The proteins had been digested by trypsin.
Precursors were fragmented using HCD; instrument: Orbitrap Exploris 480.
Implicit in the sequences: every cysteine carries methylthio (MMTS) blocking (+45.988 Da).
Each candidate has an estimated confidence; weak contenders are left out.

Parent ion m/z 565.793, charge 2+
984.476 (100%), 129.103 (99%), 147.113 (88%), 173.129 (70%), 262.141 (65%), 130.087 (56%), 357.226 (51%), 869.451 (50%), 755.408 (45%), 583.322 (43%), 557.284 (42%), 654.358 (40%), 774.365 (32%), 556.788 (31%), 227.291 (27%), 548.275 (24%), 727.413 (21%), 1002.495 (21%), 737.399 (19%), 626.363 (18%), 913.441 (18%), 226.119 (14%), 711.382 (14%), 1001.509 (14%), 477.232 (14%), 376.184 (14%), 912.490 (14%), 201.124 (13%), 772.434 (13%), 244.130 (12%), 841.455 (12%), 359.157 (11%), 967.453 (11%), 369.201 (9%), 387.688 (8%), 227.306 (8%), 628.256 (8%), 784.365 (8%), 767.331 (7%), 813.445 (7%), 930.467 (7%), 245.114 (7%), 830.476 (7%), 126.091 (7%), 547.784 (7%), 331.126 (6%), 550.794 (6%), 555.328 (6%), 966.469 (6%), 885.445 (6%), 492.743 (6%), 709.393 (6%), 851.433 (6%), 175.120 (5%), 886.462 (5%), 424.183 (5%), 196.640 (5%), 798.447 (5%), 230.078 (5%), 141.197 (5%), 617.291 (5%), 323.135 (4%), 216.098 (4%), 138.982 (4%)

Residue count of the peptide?
Residues: 10.

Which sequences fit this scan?
SIRPEATNDK [very high, 99%]

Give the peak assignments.
- 129.103: y_1-H2O
- 130.087: y_1-NH3
- 147.113: y_1
- 173.129: a_2
- 201.124: b_2
- 216.098: int. TN
- 230.078: int. ND
- 244.130: y_2-H2O
- 245.114: y_2-NH3
- 262.141: y_2
- 331.126: int. TND
- 357.226: b_3
- 359.157: y_3-NH3
- 369.201: b_7-H2O^2
- 376.184: y_3
- 387.688: y_7^2
- 477.232: y_4
- 492.743: b_9^2
- 548.275: y_5
- 555.328: a_5
- 556.788: prec-H2O^2
- 557.284: prec-NH3^2
- 583.322: b_5
- 626.363: a_6
- 628.256: int. PEATND
- 654.358: b_6
- 727.413: a_7
- 737.399: b_7-H2O
- 755.408: b_7
- 774.365: y_7
- 841.455: a_8
- 851.433: b_8-H2O
- 869.451: b_8
- 913.441: y_8-NH3
- 930.467: y_8
- 966.469: b_9-H2O
- 967.453: b_9-NH3
- 984.476: b_9